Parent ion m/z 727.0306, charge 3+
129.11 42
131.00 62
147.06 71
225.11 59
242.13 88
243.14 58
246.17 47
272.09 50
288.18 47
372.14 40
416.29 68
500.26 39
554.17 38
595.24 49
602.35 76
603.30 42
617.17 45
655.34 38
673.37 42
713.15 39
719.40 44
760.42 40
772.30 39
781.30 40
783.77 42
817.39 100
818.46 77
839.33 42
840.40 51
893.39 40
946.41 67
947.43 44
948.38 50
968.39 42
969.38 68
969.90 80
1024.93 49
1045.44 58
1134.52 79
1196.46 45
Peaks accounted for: 129.11: y1-H2O, 147.06: y1, 242.13: b2, 246.17: y2, 416.29: y4, 500.26: b4, 595.24: b5-H2O, 602.35: y6, 617.17: b10++, 655.34: y13++, 673.37: y7, 719.40: y14++, 760.42: y8, 783.77: y15++, 817.39: y9, 840.40: y16++, 946.41: y10, 947.43: y10 isotope, 969.90: y18++, 1045.44: y11, 1134.52: b9, 1196.46: y12
Suggested sequence: LQEELEQLEVEGSAGEGLVK with a sodium ion in place of a proton (+21.982 Da) (unlocalised)
Confidence: probable, 90%
Source protein: Nucleoid-associated protein Tery_4027 (Tery_4027, Q10XH9); Protein positions: 55-74; Species: Trichodesmium erythraeum

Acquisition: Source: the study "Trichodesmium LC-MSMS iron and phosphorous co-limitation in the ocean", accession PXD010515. The sample analysed here came from Trichodesmium erythraeum IMS101. Sample details: strain: IMS101. The proteins underwent trypsin digestion. Instrument used: Orbitrap Fusion. The fragment scans are low resolution (about ±0.5 m/z).